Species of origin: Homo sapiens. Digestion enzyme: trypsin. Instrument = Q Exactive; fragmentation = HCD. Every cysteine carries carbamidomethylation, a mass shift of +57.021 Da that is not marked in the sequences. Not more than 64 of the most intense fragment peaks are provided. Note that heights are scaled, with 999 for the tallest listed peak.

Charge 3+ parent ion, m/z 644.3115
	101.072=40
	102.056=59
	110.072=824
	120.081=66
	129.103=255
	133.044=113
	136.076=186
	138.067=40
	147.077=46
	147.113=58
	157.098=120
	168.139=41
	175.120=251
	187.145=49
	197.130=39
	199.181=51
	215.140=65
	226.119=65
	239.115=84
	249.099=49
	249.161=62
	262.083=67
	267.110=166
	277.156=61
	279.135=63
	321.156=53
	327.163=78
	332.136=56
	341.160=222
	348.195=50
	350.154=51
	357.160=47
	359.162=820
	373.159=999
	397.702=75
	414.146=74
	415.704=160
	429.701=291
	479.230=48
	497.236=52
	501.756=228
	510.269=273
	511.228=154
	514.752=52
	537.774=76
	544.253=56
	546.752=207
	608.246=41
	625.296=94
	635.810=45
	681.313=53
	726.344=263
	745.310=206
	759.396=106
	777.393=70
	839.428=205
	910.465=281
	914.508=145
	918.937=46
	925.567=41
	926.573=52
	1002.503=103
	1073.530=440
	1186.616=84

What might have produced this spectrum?
  HEM(ox)PPHIYAITDTAYR 99%

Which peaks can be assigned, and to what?
373.159 [b6²⁺]; 110.072 [imm H]; 1073.530 [y9]; 429.701 [b7²⁺]; 910.465 [y8]; 510.269 [y4]; 726.344 [y6]; 175.120 [y1]; 546.752 [b9²⁺]; 745.310 [b6]; 839.428 [y7]; 136.076 [imm Y]; 267.110 [b2]; 759.396 [y13²⁺]; 625.296 [y5]; 1186.616 [y10]; 239.115 [a2]; 414.146 [b3]; 215.140 [internal-IT]; 249.161 [internal-IY-CO]; 277.156 [internal-IY]; 102.056 [imm E]; 544.253 [b5-CH4SO]; 321.156 [y2-NH3]; 681.313 [b6-CH4SO]; 348.195 [internal-IYA]; 187.145 [internal-IT-CO]; 249.099 [b2-H2O]; 608.246 [b5]; 197.130 [internal-IT-H2O]

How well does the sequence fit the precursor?
theoretical_mz=644.3087; error=+4.3 ppm.

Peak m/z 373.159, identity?
The signal at m/z 373.159 corresponds to b6²⁺, namely the first 6 residues (HEMPPH), charge 2+.